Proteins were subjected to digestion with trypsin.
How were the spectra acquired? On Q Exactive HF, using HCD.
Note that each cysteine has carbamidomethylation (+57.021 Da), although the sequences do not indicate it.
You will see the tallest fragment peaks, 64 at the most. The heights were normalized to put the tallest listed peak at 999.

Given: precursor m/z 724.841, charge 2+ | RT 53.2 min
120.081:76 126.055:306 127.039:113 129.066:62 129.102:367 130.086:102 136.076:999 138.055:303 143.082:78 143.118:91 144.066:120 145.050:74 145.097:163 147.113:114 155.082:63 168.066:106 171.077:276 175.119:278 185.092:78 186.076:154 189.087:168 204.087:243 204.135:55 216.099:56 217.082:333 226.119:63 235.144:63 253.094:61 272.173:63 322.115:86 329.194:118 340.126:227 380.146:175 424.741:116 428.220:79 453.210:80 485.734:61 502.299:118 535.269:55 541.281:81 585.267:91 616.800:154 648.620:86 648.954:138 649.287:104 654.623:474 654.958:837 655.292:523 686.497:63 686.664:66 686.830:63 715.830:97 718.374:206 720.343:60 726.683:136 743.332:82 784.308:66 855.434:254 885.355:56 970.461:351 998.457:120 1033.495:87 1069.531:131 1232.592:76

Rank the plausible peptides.
SEYVDHTDVVER
Confidence: 0.99

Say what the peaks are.
136.076	immonium Y
970.461	y8
217.082	b2
175.119	y1
855.434	y7
718.374	y6
380.146	b3
189.087	a2
616.800	y10 2+
1069.531	y9
502.299	y4
715.830	precursor-H2O 2+
453.210	int VDHT
428.220	y7 2+
1232.592	y10
485.734	y8 2+
535.269	y9 2+